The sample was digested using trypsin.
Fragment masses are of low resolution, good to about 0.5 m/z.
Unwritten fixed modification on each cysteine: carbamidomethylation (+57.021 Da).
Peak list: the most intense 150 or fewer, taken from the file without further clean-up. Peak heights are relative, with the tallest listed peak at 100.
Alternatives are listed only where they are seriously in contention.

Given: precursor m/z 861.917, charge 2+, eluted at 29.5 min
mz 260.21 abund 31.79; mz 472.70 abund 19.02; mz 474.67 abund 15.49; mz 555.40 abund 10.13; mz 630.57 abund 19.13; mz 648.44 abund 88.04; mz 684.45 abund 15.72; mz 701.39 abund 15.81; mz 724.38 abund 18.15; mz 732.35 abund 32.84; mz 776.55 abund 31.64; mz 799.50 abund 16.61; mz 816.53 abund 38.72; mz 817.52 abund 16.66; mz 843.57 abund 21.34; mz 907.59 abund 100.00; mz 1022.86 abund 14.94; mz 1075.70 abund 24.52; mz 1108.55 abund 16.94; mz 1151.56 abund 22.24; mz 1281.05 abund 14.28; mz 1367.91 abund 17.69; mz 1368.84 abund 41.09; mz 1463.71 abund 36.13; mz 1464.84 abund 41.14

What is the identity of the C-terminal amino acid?
The residue is lysine (K).

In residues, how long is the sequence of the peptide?
15 residues.

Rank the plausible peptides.
NLKSEEDMKGSEDLK [0.99]

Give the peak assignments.
260.21,y2+
474.67,b8++
555.40,b5-NH3+
630.57,y6-H2O+
648.44,y6+
684.45,b6-NH3+ or y12++
701.39,b6+
732.35,b13++
776.55,y7+
799.50,b7-NH3+
816.53,b7+
817.52,b7+ isotope
907.59,y8+
1022.86,y9+
1075.70,b9+
1151.56,y10+
1367.91,y12+
1463.71,b13+
1464.84,b13+ isotope

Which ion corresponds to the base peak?
It is y8+ at m/z 907.59: the last 8 residues (MKGSEDLK), charge 1+.